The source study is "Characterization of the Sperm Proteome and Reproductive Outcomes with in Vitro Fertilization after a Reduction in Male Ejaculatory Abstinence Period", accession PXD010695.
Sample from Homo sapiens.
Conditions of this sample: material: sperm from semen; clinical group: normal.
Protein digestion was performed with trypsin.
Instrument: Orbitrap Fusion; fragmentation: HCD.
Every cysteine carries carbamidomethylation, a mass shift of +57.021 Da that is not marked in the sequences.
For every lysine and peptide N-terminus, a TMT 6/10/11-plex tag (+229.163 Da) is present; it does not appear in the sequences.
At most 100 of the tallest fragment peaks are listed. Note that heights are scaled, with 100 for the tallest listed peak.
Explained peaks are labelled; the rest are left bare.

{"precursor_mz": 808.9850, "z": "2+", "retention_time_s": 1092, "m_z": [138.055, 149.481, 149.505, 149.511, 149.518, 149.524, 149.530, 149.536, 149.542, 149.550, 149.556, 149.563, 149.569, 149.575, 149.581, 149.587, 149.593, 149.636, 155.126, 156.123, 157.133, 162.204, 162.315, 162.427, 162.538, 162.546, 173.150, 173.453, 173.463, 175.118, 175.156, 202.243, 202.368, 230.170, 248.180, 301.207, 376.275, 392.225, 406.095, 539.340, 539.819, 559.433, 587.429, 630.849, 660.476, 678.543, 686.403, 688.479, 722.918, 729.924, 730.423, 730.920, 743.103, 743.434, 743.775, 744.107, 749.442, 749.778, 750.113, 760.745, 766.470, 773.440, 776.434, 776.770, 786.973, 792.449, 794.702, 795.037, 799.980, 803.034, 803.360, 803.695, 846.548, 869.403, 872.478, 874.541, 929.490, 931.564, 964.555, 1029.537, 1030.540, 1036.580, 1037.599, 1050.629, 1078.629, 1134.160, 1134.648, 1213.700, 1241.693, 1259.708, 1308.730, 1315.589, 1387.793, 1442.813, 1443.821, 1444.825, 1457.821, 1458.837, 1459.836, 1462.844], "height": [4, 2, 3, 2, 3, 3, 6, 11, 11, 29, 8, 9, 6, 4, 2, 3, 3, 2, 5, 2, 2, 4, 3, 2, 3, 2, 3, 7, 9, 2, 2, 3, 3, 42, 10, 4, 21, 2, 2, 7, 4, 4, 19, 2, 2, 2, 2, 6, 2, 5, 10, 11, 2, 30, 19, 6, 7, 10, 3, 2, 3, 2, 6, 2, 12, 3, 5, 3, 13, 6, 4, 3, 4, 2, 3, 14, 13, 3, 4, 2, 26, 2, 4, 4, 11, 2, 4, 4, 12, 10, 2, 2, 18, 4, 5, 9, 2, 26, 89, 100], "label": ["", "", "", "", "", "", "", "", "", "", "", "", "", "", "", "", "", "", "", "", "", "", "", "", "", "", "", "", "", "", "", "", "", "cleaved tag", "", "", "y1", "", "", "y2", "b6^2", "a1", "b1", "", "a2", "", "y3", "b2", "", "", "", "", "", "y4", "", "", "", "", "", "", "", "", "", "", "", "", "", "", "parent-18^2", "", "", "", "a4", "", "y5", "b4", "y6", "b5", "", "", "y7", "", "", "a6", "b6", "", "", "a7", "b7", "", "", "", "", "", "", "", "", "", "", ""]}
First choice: KTGEGFYK
Estimated confidence: 0.99
Calculated monoisotopic mass: 1615.9542 Da; Bonds covered: 7 of 7; Protein match: Hydroxyacyl-coenzyme A dehydrogenase, mitochondrial (HADH, Q16836); Organism: Homo sapiens; Residues whose order the peaks leave open: none